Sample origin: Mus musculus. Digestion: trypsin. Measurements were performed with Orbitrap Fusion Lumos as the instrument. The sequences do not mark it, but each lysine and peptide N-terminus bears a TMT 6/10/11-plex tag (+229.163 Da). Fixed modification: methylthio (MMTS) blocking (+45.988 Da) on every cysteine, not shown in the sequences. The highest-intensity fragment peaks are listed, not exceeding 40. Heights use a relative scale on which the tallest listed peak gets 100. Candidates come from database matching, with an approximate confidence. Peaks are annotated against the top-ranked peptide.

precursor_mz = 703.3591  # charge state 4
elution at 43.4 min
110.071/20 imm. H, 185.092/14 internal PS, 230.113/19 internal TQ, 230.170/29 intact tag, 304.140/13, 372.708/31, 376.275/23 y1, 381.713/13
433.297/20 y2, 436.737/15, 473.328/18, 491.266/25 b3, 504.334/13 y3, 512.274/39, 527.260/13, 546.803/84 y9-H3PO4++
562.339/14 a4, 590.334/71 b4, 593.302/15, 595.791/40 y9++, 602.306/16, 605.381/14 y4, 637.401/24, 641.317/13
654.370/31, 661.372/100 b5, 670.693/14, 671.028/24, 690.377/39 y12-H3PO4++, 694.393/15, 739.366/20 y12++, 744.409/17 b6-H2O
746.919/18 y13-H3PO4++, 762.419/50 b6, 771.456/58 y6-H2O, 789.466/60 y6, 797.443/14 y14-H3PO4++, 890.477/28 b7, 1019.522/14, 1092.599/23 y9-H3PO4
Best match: SSSVATQQTTLSSIPS(ph)HPSTAGK
Confidence: 75%
Other contenders: SSSVATQQTTLSSIPSHPS(ph)TAGK 10%
The peaks do not settle the modification site.
Observed mass: 2809.407 Da